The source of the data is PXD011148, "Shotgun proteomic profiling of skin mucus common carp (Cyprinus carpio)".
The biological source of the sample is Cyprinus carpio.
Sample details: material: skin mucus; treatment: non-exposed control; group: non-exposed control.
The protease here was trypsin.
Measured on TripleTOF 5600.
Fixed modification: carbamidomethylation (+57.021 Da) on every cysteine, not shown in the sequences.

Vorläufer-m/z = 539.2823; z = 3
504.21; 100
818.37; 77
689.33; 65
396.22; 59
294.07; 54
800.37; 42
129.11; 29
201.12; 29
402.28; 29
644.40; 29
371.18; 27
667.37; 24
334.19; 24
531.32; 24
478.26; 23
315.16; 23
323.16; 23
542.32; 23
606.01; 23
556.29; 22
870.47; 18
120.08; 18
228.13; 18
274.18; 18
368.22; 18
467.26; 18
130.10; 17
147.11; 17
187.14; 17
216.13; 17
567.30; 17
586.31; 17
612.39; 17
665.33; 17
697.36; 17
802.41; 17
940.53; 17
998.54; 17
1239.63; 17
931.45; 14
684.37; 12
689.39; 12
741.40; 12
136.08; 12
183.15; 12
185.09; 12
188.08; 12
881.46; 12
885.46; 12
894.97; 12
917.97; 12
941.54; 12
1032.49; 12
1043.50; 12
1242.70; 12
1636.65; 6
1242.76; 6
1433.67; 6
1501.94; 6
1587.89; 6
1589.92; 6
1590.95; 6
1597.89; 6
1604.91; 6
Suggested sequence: LGGASVVTLEGKPLCD (confidence 0.90)
Mods: only the fixed ones | Molecular formula: C69H118N18O24S | Calculated mass: 1614.8287 Da | Bond coverage: 7 of 15 | Precursor neutral mass: 1614.825 Da
Peak assignments: 228.13 b(3); 294.07 y(2); 315.16 int EGK; 467.26 b(6)-H2O; 504.21 y(4); 667.37 b(8)-H2O; 689.33 y(6); 800.37 y(7)-H2O; 818.37 y(7); 931.45 y(8); 1032.49 y(9)